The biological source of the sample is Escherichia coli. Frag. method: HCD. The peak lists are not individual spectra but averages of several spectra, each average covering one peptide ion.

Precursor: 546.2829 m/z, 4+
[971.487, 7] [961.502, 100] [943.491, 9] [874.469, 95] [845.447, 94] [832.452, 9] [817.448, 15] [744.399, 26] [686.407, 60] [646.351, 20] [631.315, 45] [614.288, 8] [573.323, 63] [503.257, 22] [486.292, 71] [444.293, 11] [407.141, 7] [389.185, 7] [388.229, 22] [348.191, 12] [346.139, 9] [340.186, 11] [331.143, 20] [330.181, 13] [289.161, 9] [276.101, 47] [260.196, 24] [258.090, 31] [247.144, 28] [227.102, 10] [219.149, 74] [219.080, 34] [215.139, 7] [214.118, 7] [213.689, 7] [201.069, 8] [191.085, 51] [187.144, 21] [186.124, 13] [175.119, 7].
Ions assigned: 175.119 = y1 | 186.124 = a2 | 214.118 = b2 | 444.293 = y4 | 573.323 = y11++ | 646.351 = y6 | 832.452 = y8
Proposed peptide: NVVSEAHNEGTIVSVSDGVIR
Estimated confidence: 90%
Not ruled out: none found
Formula: C91H152N28O34; Monoisotopic mass: 2181.1026 Da; Matched intensity: 12%; Bond coverage: 6 of 20; Protein: ATP synthase subunit alpha (atpA, P0ABB0); Position in protein: 20-40; Protein's organism: Escherichia coli